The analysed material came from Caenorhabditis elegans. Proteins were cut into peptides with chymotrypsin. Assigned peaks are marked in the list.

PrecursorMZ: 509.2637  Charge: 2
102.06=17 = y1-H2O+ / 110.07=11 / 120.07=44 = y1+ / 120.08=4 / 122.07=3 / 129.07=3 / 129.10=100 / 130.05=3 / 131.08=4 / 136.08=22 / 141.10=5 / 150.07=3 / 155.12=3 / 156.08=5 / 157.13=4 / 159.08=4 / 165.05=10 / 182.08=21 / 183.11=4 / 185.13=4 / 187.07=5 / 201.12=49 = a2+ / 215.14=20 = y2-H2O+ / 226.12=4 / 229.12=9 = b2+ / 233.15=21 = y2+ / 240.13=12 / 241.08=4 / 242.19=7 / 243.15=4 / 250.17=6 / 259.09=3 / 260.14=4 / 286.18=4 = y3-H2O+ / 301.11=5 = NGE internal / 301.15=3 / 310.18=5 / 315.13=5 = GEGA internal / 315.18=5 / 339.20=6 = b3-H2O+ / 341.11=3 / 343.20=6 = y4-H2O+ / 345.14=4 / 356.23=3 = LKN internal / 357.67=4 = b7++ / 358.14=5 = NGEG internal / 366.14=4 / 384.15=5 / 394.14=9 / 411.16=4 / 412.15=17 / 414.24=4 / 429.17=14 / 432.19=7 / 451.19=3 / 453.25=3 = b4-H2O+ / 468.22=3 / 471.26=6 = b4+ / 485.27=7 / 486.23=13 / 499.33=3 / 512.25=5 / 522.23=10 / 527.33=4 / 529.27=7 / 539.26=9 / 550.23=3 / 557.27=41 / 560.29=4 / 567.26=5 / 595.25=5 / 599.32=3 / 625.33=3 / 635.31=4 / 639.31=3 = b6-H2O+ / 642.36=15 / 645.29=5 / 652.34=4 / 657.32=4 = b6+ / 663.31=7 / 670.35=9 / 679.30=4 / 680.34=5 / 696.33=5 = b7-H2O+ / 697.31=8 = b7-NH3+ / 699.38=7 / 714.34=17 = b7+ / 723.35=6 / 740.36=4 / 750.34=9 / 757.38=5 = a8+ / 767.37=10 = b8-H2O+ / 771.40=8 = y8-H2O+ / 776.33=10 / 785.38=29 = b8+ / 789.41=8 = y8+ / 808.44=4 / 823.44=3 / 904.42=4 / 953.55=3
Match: DLKNGEGALT
How sure: 99%
Other contenders: -
Modified residues: none; Formula: C42H72N12O17; Theoretical neutral mass: 1016.5138 Da; Bond coverage: 6 of 9; Protein: Hydroxysteroid dehydrogenase-like protein 2 (dhs-6, Q09979); Stretches of unproven order: D1-L2, K3-N4, G5-E6